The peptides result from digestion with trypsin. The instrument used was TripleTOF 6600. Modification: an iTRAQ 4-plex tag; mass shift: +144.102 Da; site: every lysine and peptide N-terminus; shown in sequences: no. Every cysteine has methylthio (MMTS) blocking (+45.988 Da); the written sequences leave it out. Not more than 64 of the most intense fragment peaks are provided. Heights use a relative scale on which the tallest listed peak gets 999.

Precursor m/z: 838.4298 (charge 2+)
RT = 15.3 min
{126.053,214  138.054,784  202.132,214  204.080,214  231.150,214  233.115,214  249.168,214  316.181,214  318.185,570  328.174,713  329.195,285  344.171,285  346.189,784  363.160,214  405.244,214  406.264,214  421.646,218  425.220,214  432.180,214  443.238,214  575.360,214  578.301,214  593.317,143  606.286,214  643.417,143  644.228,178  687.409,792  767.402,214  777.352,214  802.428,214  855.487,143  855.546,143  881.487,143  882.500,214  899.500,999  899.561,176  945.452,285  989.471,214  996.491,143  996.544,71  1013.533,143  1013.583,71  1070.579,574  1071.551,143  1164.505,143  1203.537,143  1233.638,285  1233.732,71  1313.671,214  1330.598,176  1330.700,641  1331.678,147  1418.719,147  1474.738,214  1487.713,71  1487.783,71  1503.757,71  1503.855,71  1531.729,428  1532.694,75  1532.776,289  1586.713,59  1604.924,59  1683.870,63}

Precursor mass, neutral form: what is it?
1674.845 Da; that is (m/z − 1.00728) times 2.

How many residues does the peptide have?
It has 15 residues.

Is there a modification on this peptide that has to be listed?
No.

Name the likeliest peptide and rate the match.
GGSPYGNPDITNLAR (0.99)

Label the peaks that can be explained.
b1 at 202.132, a2 at 231.150, a3 at 318.185, b3-H2O at 328.174, b3 at 346.189, b4-H2O at 425.220, b4 at 443.238, a5 at 578.301, b5 at 606.286, y6 at 687.409, b7 at 777.352, y7 at 802.428, y8-H2O at 881.487, y8-NH3 at 882.500, y8 at 899.500, b9 at 989.471, y9-NH3 at 996.491, y9 at 1013.533, y10 at 1070.579, b11 at 1203.537, y11 at 1233.638, y12-NH3 at 1313.671, y12 at 1330.700, y14 at 1474.738

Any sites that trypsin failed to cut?
No, none.

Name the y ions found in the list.
y6, y7, y8, y9, y10, y11, y12 and y14.

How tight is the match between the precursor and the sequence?
Using the theoretical m/z of 838.4296, one obtains an error of +0.2 ppm.

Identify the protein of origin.
Glucose-methanol-choline oxidoreductase N-terminal domain-containing protein (COLO4_05282, A0A1R3KRD1), residues 43 to 57.